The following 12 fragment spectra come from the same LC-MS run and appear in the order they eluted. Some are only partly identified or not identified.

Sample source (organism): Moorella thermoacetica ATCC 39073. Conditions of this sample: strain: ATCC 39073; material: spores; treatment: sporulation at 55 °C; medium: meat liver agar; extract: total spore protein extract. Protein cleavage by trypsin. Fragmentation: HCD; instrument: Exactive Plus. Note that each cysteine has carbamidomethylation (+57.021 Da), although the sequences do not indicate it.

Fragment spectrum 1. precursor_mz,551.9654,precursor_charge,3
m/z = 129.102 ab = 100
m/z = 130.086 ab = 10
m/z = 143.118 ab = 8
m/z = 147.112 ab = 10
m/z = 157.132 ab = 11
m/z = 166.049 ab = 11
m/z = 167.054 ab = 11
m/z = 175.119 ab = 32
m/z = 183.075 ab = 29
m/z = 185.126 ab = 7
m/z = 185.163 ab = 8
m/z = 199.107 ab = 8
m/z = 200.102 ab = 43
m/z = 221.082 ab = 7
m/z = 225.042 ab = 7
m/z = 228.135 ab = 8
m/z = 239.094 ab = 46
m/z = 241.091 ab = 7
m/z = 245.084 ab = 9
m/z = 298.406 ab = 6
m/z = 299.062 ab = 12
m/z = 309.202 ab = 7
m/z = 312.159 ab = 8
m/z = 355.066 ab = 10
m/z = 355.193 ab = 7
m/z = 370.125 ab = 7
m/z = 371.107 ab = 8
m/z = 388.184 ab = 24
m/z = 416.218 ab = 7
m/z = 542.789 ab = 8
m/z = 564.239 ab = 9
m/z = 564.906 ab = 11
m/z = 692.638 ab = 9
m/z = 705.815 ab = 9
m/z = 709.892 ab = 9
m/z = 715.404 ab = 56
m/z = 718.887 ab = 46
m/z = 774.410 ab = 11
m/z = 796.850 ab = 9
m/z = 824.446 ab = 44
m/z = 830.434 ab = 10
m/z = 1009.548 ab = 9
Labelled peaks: none
ID: no peptide assigned

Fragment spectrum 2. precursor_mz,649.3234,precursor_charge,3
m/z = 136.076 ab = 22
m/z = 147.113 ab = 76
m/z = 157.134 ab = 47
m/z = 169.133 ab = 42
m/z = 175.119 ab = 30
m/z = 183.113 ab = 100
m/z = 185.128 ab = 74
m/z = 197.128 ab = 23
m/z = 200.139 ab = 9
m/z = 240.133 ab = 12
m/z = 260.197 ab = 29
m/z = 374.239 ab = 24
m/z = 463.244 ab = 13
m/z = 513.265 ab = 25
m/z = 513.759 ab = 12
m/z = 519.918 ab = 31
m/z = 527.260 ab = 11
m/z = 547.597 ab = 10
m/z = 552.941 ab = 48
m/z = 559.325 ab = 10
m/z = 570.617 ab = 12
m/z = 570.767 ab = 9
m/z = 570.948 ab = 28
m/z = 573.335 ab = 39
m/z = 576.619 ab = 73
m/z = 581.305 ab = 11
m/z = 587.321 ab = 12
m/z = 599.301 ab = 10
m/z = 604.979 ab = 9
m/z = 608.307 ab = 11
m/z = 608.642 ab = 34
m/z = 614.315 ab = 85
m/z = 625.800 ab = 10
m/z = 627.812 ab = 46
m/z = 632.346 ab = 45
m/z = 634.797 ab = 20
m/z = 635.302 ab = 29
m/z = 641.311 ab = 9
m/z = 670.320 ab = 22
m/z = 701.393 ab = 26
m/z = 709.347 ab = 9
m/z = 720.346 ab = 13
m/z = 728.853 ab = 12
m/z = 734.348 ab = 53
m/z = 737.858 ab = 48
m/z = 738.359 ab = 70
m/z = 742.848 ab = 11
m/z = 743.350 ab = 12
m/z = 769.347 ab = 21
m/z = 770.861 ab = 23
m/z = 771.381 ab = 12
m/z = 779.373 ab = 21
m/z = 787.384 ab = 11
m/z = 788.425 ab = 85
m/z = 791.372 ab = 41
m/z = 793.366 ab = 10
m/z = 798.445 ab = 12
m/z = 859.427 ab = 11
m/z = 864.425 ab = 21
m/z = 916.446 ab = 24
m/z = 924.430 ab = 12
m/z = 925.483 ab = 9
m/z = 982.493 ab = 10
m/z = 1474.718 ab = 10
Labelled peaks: none
ID: not identified

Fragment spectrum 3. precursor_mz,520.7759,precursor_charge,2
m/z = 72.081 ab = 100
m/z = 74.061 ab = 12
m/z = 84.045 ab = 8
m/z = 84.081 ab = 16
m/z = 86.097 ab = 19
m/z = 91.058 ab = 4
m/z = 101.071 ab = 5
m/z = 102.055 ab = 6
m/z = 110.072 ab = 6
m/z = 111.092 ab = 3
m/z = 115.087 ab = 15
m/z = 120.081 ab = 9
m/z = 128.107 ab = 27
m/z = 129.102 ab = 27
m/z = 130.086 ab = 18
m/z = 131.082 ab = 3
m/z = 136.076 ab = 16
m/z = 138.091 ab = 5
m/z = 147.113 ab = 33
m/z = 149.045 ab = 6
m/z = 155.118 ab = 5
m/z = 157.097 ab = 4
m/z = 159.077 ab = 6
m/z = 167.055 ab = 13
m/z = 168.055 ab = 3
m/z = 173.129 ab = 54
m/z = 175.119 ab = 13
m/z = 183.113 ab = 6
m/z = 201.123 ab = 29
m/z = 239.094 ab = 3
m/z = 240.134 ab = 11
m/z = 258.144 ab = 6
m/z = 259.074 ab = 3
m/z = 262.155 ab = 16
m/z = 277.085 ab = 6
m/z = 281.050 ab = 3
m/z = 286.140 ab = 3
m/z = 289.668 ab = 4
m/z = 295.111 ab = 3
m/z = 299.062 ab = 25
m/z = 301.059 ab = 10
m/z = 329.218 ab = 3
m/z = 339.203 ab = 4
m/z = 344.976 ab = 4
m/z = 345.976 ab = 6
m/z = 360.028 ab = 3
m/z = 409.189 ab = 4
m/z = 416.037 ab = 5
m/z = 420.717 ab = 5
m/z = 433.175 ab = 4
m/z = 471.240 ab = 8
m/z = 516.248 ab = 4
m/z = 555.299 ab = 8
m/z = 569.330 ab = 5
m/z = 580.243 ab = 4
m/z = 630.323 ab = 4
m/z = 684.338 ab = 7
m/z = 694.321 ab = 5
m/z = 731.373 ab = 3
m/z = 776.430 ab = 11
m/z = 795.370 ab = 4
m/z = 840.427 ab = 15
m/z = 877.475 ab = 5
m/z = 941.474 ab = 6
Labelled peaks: none
ID: unidentified

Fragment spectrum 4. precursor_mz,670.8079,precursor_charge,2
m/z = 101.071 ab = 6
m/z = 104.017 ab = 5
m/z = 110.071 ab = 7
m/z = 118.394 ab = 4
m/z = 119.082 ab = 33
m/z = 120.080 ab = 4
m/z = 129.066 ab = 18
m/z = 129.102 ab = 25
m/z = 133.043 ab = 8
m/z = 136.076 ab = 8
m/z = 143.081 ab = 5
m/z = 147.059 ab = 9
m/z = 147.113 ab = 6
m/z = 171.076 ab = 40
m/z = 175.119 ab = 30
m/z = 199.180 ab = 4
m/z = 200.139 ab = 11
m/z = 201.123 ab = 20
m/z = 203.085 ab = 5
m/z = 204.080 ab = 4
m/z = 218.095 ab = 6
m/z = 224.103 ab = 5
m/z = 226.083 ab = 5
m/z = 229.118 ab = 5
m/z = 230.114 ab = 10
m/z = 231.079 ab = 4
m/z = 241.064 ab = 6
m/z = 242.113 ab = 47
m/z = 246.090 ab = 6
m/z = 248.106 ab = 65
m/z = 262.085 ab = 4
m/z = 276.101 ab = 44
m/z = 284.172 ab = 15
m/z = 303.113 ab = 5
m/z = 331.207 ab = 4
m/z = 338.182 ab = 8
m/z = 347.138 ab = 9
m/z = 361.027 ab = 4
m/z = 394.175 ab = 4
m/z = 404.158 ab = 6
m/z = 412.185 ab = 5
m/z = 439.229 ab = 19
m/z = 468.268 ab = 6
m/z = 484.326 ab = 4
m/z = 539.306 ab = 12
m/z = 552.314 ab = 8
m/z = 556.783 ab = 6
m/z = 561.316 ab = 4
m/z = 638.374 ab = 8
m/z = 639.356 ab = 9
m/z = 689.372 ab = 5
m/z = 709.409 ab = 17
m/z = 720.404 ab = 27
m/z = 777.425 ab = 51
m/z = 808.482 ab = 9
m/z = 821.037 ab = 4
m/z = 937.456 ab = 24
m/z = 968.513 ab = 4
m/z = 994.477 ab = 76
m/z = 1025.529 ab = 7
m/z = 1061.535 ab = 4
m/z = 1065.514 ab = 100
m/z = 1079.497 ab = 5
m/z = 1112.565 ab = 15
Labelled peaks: none
ID: unidentified

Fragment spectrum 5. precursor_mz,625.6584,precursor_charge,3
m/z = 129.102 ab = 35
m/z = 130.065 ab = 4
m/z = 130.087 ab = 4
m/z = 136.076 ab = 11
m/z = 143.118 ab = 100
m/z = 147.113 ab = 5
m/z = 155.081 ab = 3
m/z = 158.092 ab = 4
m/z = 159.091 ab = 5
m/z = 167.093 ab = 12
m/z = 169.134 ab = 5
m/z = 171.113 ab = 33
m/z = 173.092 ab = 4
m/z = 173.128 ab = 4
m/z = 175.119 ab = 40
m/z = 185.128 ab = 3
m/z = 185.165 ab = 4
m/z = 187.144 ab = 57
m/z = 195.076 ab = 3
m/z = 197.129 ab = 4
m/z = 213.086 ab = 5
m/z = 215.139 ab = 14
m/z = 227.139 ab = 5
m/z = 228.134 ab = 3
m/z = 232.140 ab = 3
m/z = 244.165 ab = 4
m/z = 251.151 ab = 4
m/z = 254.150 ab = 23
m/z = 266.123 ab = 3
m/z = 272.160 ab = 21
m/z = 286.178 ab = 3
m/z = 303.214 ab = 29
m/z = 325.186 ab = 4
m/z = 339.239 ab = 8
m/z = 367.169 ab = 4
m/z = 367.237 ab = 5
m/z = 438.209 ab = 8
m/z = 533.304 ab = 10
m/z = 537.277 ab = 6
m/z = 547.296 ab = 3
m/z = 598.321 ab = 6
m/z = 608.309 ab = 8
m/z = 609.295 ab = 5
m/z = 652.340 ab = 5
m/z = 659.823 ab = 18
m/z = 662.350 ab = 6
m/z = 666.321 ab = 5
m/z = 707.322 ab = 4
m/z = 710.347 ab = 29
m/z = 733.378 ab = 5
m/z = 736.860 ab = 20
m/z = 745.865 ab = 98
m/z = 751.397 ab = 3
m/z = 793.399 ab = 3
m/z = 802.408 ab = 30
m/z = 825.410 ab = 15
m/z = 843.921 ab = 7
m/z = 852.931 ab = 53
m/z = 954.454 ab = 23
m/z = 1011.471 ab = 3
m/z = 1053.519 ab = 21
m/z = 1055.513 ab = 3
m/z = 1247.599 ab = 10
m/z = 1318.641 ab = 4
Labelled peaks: none
ID: unknown

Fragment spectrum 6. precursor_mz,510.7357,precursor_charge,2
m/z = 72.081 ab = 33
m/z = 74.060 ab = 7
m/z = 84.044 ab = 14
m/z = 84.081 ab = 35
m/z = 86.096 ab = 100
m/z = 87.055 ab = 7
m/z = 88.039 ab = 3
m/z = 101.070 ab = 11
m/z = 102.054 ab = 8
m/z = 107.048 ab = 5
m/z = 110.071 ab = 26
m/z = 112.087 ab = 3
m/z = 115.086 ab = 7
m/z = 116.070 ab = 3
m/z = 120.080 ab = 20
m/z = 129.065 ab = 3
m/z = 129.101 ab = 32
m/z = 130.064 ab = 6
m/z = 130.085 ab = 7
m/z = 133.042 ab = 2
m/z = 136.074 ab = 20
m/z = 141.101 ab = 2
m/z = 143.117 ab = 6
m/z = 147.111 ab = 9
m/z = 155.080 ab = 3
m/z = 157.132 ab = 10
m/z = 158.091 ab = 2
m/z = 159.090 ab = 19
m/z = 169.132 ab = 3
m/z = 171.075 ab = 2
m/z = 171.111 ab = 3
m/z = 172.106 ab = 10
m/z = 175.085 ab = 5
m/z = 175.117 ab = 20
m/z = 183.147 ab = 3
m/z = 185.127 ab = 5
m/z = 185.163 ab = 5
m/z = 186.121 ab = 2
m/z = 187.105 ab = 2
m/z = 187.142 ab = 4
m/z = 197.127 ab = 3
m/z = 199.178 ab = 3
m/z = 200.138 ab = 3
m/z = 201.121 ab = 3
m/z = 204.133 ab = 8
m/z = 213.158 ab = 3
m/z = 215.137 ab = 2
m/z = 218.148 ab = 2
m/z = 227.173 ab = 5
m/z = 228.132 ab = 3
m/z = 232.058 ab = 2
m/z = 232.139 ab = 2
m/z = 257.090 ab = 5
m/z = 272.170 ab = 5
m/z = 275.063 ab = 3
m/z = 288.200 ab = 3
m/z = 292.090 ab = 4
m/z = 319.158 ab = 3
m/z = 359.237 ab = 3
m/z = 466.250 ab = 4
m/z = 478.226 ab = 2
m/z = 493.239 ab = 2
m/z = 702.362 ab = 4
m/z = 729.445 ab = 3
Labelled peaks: none
ID: no peptide assigned

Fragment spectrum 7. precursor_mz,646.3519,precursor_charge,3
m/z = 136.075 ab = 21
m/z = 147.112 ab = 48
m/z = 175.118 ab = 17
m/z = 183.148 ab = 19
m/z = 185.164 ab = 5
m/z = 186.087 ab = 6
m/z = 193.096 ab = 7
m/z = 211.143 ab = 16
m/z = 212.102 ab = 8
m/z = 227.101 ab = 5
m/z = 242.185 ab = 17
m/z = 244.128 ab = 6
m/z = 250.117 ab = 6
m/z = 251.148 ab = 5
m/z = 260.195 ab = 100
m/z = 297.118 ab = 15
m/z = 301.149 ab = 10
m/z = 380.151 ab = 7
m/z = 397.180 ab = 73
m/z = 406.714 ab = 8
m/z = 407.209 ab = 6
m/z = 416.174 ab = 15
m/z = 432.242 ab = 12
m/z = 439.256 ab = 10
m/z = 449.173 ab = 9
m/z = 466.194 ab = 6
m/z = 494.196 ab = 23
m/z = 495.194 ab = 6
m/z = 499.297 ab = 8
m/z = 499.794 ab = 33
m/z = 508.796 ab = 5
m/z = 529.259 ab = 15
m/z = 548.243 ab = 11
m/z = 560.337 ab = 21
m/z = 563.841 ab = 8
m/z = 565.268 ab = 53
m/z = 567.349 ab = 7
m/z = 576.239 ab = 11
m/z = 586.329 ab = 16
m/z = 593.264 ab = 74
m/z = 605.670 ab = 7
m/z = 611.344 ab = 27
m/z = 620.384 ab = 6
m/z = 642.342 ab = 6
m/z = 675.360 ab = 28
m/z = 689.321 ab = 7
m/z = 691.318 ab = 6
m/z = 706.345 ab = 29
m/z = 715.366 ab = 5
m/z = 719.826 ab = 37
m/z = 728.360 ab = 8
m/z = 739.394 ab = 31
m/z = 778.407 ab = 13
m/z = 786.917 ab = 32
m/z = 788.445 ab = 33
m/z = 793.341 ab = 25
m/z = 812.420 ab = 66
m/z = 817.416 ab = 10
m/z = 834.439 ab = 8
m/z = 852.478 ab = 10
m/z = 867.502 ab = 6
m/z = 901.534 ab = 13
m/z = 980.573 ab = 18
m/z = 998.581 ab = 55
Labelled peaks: none
ID: unidentified

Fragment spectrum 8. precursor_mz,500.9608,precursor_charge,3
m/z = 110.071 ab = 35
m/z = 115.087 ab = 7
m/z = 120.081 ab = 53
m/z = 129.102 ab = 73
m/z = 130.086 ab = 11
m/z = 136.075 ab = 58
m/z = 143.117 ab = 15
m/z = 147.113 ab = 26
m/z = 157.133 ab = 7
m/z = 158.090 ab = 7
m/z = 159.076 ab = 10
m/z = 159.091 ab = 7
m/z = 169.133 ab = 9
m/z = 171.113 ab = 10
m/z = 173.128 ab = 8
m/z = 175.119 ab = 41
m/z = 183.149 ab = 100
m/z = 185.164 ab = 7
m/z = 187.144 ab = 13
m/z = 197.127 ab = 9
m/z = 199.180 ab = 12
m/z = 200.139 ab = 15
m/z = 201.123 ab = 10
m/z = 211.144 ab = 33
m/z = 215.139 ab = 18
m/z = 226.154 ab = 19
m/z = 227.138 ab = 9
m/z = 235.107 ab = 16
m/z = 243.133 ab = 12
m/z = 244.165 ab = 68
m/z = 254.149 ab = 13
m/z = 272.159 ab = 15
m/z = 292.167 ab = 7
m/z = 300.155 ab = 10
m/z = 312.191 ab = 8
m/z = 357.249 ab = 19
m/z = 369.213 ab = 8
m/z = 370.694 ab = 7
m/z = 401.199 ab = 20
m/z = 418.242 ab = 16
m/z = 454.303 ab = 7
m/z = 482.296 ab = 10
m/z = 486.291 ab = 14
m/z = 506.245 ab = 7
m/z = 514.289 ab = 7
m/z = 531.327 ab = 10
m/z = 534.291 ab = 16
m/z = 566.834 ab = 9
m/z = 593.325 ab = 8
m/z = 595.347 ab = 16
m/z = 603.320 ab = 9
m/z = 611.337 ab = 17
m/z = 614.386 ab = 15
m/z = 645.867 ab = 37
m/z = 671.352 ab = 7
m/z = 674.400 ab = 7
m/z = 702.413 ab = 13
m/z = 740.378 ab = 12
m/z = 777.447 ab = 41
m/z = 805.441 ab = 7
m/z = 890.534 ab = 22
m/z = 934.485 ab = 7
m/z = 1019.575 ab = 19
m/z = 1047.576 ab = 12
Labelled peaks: none
ID: no peptide assigned

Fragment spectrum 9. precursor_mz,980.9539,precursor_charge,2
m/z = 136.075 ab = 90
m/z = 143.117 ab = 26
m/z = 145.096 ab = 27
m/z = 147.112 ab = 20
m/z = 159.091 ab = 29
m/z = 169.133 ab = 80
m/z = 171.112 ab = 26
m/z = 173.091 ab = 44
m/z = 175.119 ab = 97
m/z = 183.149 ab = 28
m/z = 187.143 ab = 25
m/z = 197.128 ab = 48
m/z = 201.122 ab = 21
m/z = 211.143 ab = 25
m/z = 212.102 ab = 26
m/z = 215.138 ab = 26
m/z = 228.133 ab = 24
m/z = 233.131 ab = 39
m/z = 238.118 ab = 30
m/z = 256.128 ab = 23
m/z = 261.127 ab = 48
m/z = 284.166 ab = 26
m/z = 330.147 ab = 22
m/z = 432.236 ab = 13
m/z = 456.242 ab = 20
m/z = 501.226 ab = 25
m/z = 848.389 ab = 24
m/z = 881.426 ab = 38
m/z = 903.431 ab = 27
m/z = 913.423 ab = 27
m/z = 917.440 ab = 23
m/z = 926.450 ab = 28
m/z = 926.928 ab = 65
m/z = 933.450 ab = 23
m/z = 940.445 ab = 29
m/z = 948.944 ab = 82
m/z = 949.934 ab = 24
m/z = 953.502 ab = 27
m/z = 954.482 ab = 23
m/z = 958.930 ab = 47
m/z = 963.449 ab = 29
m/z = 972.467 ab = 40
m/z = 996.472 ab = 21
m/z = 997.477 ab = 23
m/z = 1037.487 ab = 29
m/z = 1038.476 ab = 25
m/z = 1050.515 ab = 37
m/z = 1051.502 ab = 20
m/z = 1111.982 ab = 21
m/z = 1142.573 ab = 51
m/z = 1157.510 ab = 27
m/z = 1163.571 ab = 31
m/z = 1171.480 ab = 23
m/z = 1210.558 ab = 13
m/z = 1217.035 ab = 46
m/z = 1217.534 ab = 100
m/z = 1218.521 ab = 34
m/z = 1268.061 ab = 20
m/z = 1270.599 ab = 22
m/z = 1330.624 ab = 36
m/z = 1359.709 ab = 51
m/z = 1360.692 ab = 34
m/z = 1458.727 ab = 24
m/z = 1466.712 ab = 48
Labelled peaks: none
ID: unassigned

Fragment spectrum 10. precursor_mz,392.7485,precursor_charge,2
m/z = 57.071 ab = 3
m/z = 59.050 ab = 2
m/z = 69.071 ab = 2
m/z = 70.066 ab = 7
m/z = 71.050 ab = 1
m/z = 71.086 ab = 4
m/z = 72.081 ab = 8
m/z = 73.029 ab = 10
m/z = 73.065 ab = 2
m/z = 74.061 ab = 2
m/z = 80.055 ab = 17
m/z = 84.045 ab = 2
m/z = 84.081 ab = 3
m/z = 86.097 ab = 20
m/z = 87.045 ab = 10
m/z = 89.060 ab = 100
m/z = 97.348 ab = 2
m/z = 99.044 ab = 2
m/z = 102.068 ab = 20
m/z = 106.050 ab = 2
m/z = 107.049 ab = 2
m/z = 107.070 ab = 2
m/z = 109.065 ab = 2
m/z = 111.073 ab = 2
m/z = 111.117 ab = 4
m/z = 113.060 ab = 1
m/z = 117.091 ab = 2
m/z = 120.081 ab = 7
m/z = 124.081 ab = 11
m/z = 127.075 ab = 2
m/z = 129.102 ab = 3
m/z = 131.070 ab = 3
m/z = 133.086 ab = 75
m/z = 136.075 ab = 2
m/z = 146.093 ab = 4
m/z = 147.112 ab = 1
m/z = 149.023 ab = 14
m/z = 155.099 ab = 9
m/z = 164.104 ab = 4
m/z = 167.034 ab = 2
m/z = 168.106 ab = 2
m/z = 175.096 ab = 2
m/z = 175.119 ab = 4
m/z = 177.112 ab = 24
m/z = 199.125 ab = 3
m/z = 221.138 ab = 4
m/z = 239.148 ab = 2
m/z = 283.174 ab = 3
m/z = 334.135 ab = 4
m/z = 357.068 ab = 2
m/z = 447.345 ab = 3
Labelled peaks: none
ID: no confident match

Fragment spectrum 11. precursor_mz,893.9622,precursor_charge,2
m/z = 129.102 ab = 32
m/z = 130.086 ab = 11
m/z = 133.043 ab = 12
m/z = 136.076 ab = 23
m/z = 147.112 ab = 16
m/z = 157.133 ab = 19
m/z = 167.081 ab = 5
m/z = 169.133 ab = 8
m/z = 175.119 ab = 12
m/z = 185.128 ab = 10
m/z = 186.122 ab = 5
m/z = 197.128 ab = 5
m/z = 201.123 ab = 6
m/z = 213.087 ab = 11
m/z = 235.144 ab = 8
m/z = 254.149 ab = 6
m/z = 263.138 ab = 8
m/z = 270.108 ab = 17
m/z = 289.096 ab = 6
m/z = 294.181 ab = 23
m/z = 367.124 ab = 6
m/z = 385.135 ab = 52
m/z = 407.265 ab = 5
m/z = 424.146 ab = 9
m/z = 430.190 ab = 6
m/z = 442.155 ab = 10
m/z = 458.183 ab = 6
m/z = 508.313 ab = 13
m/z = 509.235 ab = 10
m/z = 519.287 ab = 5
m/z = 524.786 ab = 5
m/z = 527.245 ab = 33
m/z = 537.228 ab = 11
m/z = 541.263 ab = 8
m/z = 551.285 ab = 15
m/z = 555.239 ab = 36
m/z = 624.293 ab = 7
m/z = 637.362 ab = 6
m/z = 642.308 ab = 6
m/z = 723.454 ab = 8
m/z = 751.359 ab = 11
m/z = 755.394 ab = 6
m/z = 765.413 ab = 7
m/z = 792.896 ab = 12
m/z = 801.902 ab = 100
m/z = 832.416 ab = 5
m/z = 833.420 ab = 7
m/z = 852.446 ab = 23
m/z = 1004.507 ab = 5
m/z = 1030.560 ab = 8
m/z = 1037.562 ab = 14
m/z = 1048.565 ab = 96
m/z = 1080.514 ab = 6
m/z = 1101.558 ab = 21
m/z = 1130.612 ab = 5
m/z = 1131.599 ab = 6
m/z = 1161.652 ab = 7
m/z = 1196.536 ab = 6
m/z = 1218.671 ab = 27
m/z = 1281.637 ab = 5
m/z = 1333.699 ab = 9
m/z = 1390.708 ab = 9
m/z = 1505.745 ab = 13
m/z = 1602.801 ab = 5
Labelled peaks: none
ID: unknown

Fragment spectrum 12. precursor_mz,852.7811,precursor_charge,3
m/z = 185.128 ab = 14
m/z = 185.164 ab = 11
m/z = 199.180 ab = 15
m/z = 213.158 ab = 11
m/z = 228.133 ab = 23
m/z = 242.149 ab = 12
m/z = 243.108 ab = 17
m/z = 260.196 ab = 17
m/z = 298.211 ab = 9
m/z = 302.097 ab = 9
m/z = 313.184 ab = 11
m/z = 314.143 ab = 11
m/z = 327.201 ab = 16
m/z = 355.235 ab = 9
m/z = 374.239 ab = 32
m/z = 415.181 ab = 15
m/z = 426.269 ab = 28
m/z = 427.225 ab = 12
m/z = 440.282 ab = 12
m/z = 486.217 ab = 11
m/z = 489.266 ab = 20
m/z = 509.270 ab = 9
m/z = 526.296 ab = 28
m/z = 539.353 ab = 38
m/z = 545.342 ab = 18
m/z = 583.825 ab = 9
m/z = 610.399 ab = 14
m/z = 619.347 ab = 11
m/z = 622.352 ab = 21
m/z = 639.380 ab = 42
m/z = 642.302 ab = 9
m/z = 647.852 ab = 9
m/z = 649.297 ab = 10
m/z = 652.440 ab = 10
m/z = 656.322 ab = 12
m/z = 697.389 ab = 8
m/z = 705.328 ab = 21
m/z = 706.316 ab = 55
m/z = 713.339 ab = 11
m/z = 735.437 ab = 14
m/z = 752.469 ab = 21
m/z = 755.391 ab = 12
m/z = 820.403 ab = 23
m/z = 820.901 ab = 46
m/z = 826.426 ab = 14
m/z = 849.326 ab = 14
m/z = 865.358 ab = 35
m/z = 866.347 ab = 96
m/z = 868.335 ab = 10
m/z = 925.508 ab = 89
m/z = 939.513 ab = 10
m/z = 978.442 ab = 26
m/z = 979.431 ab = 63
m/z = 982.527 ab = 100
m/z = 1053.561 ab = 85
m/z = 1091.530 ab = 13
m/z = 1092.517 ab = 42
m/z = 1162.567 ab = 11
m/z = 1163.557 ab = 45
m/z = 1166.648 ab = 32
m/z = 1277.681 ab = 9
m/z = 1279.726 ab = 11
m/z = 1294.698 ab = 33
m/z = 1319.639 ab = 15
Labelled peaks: none
ID: unidentified